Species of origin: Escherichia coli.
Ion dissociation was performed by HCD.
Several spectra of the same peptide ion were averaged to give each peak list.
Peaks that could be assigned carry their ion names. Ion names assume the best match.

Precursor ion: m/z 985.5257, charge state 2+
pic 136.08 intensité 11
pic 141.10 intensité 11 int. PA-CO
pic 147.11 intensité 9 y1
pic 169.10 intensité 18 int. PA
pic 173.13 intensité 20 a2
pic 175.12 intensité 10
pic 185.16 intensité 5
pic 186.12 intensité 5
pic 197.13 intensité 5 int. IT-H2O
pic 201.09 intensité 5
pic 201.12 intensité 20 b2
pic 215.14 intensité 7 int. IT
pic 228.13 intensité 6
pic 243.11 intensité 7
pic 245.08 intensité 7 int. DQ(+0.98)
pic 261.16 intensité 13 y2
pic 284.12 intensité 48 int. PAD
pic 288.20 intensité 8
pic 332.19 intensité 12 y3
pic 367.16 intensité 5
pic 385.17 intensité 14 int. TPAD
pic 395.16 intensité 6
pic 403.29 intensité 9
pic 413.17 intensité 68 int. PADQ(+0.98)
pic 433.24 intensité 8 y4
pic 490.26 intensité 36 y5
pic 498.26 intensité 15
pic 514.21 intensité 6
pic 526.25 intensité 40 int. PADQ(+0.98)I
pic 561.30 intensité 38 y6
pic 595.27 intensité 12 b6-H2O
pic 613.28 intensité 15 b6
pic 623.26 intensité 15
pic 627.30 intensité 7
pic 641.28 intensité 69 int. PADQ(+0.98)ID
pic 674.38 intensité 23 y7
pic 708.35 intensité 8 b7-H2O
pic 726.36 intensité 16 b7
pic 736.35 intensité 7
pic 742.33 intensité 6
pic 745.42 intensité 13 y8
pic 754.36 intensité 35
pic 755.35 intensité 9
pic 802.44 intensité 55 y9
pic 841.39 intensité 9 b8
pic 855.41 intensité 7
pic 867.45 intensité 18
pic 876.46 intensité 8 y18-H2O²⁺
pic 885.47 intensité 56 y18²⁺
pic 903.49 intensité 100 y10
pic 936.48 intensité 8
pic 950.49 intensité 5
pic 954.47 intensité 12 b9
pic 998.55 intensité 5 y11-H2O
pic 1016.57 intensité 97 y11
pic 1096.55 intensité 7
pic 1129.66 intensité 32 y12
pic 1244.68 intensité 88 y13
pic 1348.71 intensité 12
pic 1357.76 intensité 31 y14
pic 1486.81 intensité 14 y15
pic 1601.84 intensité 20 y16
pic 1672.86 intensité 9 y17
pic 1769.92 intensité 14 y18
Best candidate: VTPADQ(+0.98)IDIITGALAGTANK [0.99]
Modified residues: deamidation on Q6
Calculated mass: 1969.0368 Da
Intensity explained: 82%
Cleavages seen: 18 of 19
From protein: Acetylglutamate kinase (argB, P0A6C8)
Location: 67-86